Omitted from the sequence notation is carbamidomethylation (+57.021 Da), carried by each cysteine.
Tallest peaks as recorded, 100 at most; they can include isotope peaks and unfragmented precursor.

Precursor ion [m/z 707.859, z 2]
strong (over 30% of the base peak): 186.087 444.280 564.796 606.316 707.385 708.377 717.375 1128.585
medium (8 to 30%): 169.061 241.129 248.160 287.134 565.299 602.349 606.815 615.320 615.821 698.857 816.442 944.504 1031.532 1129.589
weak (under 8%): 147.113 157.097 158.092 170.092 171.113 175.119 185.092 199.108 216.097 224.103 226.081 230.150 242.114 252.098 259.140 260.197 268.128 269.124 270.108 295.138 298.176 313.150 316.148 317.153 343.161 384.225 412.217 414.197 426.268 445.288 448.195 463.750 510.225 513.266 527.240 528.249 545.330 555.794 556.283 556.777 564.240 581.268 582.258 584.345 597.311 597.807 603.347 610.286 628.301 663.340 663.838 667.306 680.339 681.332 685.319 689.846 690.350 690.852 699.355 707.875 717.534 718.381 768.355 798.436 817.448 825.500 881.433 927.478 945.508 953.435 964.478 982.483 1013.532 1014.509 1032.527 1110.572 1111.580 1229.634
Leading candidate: ANTPSQVN(deam)GTPVTK, confident
PTMs: deamidation on N8 | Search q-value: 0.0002 | Residues whose order the peaks leave open: A1-N2, P11-V12
Fragment annotation:
- 147.113: y1
- 157.097: int PS-CO
- 158.092: a2
- 169.061: b2-NH3
- 171.113: int TP-CO
- 185.092: int PS
- 186.087: b2
- 199.108: int TP
- 216.097: int NT
- 230.150: y2-H2O
- 248.160: y2
- 259.140: a3
- 269.124: b3-H2O
- 270.108: b3-NH3
- 287.134: b3
- 295.138: int NTP-H2O
- 298.176: int TPV
- 313.150: int NTP
- 343.161: int QVN(deam)
- 412.217: int PSQV
- 414.197: int TPSQ
- 426.268: y4-H2O
- 444.280: y4
- 463.750: y9-H2O++
- 527.240: int PSQVN(deam)
- 528.249: int PSQVN(deam) isotope
- 545.330: y5
- 555.794: y11-H2O++
- 556.283: y11-NH3++
- 564.796: y11++
- 565.299: y11++ isotope
- 581.268: b6-H2O
- 602.349: y6
- 603.347: y6 isotope
- 606.316: y12-H2O++
- 606.815: y12-H2O++ isotope
- 615.320: y12++
- 615.821: y12++ isotope
- 663.340: y13-H2O++
- 663.838: y13-H2O++ isotope
- 680.339: b7-H2O
- 698.857: p-H2O++
- 699.355: p-H2O++ isotope
- 717.375: y7
- 718.381: y7 isotope
- 798.436: y8-H2O
- 816.442: y8
- 817.448: y8 isotope
- 927.478: y9-NH3
- 944.504: y9
- 945.508: y9 isotope
- 953.435: b10-H2O
- 1013.532: y10-H2O
- 1014.509: y10-NH3
- 1031.532: y10
- 1032.527: y10 isotope
- 1110.572: y11-H2O
- 1111.580: y11-H2O isotope
- 1128.585: y11
- 1129.589: y11 isotope
- 1229.634: y12

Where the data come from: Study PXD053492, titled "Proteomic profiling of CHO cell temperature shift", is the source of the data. The sample originates from Cricetulus griseus. The sample: strain: CHO-K1 (monoclonal antibody producing); material: cells; medium: SFM-II; treatment: temperature shift to 31 °C. The protease used was trypsin. Data were collected with HCD fragmentation on Orbitrap Eclipse.